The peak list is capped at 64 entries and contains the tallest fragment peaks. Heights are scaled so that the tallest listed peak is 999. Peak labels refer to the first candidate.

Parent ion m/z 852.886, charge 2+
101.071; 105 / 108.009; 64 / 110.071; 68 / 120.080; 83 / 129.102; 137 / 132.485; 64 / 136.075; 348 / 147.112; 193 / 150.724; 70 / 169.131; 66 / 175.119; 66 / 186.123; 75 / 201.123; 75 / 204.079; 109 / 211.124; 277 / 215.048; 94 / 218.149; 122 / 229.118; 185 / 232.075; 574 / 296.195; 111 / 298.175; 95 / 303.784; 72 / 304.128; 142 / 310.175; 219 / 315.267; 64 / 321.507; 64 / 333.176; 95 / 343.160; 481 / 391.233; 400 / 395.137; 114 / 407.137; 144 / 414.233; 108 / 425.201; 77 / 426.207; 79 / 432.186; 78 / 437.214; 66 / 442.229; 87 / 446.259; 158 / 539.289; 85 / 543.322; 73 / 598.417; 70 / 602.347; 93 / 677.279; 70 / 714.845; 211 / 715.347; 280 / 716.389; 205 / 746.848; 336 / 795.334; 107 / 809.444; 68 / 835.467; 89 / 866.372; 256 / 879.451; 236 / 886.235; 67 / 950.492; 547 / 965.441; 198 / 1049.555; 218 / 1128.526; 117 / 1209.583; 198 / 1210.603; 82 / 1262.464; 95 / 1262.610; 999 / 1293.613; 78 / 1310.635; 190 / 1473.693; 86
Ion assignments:
mz,ion
147.11,y1
218.15,y2
333.18,y3
446.26,y4
602.35,y6
716.39,y7
879.45,y8
950.49,y9
1049.56,y10
1209.58,y11
1310.64,y12
1473.69,y13
232.08,b2
395.14,b3
129.10,y1-H2O
201.12,y2-NH3
1293.61,y12-NH3
204.08,a2
432.19,int TC[Carbamidomethyl]VA
136.08,Y immonium
ID: AC[Carbamidomethyl]YTC[Carbamidomethyl]VAYNGVLDAK 99%
Modified residues: carbamidomethylation on C2 and carbamidomethylation on C5 | Theoretical neutral mass: 1703.7647 Da | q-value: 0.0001 | Measured neutral mass: 1703.757 Da

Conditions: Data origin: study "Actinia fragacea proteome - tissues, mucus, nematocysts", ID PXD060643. The material is from Actinia fragacea. Sample details: material: nematocysts; extract: SDT buffer protein extract, trypsin digest. Protease used: trypsin. Measurements were performed with Q Exactive HF as the instrument.